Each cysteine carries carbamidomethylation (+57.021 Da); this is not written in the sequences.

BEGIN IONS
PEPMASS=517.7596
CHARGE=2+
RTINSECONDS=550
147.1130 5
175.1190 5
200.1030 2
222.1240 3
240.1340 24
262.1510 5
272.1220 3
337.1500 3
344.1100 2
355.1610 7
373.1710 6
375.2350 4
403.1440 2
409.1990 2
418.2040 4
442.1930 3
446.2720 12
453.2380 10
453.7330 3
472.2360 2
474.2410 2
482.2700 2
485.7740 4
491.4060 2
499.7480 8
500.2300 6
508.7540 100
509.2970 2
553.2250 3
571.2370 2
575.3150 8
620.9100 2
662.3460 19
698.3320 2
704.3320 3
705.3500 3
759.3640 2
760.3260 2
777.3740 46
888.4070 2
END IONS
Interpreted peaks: 175.12 y1, 262.15 y2, 375.24 y3, 446.27 y4, 575.32 y5, 662.35 y6, 777.37 y7, 453.24 y8++, 373.17 b3, 759.36 y7-H2O, 240.13 b2-H2O, 355.16 b3-H2O, 442.19 b4-H2O, 571.24 b5-H2O, 508.75 parent-H2O++, 403.14 internal DSEA
ID: EKDSEALSR (0.99)
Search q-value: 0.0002
Taxon: Toxoplasma gondii
Observed mass: 1033.505 Da
Residues the ladder does not order: none

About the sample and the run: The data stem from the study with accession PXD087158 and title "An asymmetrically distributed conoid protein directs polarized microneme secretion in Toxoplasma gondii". Biological source: Toxoplasma gondii ME49. Sample conditions: extract: streptavidin enrichment of biotinylated proteins, in-gel tryptic digest. Proteolysis was carried out with trypsin.